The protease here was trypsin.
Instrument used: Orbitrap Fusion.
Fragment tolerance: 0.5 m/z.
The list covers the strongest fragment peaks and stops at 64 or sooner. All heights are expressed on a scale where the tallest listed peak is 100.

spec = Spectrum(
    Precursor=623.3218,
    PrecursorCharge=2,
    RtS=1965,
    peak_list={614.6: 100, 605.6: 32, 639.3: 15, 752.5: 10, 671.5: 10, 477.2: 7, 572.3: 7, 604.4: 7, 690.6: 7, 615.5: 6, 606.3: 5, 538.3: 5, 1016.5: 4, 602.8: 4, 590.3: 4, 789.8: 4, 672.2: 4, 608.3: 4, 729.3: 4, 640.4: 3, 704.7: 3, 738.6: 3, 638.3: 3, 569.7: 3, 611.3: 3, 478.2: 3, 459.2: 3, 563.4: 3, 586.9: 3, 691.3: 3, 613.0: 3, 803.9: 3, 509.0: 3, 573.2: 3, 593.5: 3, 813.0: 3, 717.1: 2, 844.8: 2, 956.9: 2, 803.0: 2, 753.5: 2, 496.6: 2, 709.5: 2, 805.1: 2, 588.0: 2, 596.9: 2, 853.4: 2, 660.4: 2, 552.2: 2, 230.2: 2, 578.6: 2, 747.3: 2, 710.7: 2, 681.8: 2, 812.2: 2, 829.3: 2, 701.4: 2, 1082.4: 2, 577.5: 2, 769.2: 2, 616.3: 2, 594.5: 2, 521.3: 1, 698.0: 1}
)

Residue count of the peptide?
Its length is 10 residues.

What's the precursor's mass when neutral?
1244.629 Da. Working: subtract the proton mass 1.00728 from the m/z, then multiply by 2.

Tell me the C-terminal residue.
Residue: lysine (K).

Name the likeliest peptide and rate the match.
QTYTLTDYLK
Assignment confidence: 99%
Competing matches: n/a

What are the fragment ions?
477.2 -> b_4-NH3 | 478.2 -> b_4-NH3 M+1 | 538.3 -> y_4 | 590.3 -> b_5-NH3 | 614.6 -> parent-H2O++ | 639.3 -> y_5 | 640.4 -> y_5 M+1 | 691.3 -> b_6-NH3 | 752.5 -> y_6 | 753.5 -> y_6 M+1 | 1016.5 -> y_8

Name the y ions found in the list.
y4, y5, y6 and y8.

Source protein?
Dipeptidyl peptidase 4 (DPP4, A0A3Q2I3I7), residues 57 to 66.